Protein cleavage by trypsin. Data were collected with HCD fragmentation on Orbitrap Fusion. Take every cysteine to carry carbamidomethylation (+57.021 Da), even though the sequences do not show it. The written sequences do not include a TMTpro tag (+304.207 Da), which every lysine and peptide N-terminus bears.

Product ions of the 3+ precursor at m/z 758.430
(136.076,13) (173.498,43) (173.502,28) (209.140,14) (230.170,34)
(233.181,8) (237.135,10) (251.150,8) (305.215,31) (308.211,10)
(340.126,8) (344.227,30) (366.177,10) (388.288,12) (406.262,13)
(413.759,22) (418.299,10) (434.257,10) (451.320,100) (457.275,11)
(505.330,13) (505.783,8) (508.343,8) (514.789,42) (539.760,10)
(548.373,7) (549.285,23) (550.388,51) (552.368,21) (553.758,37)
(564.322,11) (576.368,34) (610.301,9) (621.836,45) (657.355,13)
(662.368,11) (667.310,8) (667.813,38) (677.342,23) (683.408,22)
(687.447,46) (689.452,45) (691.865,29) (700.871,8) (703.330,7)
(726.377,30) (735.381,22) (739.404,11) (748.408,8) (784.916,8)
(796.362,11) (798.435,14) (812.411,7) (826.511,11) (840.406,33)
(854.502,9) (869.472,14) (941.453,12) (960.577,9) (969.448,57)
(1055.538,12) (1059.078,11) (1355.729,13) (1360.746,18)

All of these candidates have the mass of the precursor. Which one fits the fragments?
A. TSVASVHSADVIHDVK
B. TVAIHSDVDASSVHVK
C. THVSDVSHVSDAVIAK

The answer is B.

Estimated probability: 99%
Identified fragments: 209.140 (VH-28 internal); 237.135 (VH internal); 251.150 (IH internal); 305.215 (cleaved tag); 340.126 (HSD internal); 344.227 (y3^2); 406.262 (b1); 413.759 (b5^2); 451.320 (y1); 457.275 (b6^2); 505.330 (b2); 505.783 (b7-18^2); 514.789 (b7^2); 548.373 (a3); 550.388 (y2); 564.322 (b8^2); 576.368 (b3); 621.836 (b9^2); 657.355 (b10^2); 687.447 (y3); 689.452 (b4); 691.865 (b11-18^2); 700.871 (b11^2); 735.381 (b12-18^2); 784.916 (b13-18^2); 826.511 (b5); 960.577 (y6); 1360.746 (y10)
Further peaks fit a co-eluting peptide: EDQYEHLDAADMTK [z=3] - 549.285 (b2); 552.368 (y2); 677.342 (b3); 683.408 (y3); 798.435 (y4); 840.406 (b4); 869.472 (y5); 969.448 (b5); 1055.538 (y7)